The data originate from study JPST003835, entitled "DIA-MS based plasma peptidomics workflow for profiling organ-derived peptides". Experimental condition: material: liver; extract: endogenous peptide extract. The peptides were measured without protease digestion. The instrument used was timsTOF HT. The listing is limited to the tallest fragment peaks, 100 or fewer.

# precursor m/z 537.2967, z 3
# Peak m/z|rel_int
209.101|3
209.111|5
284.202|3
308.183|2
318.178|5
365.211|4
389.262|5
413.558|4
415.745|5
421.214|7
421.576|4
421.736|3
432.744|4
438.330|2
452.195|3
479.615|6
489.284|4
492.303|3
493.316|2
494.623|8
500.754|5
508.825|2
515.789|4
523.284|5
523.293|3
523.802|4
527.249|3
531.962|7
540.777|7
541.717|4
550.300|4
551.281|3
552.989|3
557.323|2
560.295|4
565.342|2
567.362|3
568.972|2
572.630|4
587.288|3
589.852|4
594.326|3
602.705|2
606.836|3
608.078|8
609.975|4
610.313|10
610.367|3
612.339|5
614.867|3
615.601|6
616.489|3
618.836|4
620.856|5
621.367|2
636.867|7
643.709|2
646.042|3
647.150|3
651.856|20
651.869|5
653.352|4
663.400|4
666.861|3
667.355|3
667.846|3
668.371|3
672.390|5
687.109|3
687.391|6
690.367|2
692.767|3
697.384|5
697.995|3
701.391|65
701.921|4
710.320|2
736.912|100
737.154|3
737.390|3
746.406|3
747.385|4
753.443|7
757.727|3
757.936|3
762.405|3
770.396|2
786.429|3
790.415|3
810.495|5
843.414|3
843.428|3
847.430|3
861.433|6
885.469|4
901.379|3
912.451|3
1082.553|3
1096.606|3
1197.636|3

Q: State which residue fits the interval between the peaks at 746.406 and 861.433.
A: Observed 115.027, residue mass 115.027, matched to aspartate (D).

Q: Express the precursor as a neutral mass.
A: 1608.868 Da. Working: subtract the proton mass 1.00728 from the m/z, then multiply by 3.

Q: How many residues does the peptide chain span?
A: Number of residues: 14.

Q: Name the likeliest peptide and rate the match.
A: HAVALTRDSERLLE (99%)

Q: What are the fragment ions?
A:
209.101,b2
432.744,b8^2+
492.303,b5
500.754,y8-NH3^2+
540.777,b10^2+
551.281,y9-NH3^2+
610.313,b11-NH3^2+
618.836,b11^2+
651.856,y11^2+
666.861,b12-NH3^2+
701.391,y12^2+
736.912,y13^2+
746.406,y6
843.414,y7-H2O
861.433,y7